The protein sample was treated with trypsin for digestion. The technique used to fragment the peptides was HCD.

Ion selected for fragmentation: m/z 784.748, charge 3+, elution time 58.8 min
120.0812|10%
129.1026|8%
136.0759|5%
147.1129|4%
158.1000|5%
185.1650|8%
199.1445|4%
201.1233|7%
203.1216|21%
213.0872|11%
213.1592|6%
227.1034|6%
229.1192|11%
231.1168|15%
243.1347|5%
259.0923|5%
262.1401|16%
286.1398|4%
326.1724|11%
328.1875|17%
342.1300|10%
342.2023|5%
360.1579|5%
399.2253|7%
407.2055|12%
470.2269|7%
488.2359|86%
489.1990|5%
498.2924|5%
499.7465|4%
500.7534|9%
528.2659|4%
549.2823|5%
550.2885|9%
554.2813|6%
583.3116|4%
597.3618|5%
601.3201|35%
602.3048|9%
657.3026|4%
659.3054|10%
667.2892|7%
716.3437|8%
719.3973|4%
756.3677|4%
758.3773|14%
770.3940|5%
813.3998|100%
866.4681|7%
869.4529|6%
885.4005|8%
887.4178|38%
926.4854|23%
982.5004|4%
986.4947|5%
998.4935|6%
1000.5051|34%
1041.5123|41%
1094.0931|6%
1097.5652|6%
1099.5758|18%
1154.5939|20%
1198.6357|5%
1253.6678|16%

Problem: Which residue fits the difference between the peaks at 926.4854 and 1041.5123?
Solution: Spacing 115.0269 -> aspartate (D), residue mass 115.0269.

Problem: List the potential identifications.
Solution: MVEEIGVELVVLDLPDLPEDK
Estimated probability: 0.99

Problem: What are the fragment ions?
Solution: y1-H2O+ = 129.1026 | y1+ = 147.1129 | LV-CO internal = 185.1650 | VV internal = 199.1445 | VE-CO internal = 201.1233 | a2+ = 203.1216 | PD internal = 213.0872 | LV internal = 213.1592 | PE internal = 227.1034 | VE internal = 229.1192 | b2+ = 231.1168 | EI internal = 243.1347 | EE internal = 259.0923 | y2+ = 262.1401 | GVE internal = 286.1398 | DLP internal = 326.1724 | VLD internal = 328.1875 | PED internal = 342.1300 | VEL internal = 342.2023 | b3+ = 360.1579 | EIGV internal = 399.2253 | y7++ = 407.2055 | y4-H2O+ = 470.2269 | y4+ = 488.2359 | b4+ = 489.1990 | y5-H2O+ = 583.3116 | y5+ = 601.3201 | b6+ = 659.3054 | y6+ = 716.3437 | b7+ = 758.3773 | y7+ = 813.3998 | b8+ = 887.4178 | y8+ = 926.4854 | b9-H2O+ = 982.5004 | b9+ = 1000.5051 | y9+ = 1041.5123 | b10+ = 1099.5758 | y10+ = 1154.5939 | b11+ = 1198.6357 | y11+ = 1253.6678

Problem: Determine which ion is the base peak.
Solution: Ion y7+ is the peak at m/z 813.3998: the last 7 residues (PDLPEDK), charge 1+.

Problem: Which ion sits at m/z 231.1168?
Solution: The peak at m/z 231.1168 belongs to b2+, i.e. the first 2 residues (MV), charge 1+.

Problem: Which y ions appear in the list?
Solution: y1, y2, y4, y5, y6, y7, y8, y9, y10 and y11.

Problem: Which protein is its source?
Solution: Hypoxia up-regulated protein 1 (HYOU1, Q9Y4L1), residues 695 to 715.